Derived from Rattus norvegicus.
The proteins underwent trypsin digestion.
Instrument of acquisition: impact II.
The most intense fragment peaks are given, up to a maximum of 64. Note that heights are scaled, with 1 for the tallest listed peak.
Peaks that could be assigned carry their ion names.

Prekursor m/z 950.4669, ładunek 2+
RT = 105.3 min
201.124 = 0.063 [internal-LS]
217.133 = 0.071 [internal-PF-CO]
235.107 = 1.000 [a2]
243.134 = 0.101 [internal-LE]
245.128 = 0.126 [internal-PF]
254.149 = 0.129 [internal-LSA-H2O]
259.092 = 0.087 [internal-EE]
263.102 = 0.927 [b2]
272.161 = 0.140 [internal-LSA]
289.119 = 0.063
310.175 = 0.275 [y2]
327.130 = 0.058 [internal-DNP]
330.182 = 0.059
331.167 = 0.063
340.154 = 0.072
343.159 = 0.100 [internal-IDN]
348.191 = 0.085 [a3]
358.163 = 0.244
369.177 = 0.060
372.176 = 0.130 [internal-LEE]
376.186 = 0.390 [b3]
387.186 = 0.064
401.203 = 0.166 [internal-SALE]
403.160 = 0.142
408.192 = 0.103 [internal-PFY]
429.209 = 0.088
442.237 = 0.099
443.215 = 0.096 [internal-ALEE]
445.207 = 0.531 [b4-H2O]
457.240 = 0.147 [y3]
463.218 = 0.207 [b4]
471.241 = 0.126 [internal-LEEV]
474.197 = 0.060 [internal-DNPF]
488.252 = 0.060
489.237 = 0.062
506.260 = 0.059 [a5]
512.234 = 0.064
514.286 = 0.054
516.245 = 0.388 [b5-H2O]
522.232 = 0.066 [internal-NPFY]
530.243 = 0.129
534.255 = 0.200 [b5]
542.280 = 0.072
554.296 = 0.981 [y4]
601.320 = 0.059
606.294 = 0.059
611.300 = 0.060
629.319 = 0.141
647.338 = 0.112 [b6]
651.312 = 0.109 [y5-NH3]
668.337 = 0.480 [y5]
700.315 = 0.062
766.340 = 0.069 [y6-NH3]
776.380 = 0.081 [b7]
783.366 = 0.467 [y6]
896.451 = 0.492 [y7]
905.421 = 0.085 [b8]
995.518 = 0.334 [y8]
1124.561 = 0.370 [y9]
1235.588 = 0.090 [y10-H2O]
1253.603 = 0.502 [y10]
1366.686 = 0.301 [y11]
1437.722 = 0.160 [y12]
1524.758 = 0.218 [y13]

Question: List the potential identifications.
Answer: DFLSALEEVIDNPFYK
Confidence: very high, 99%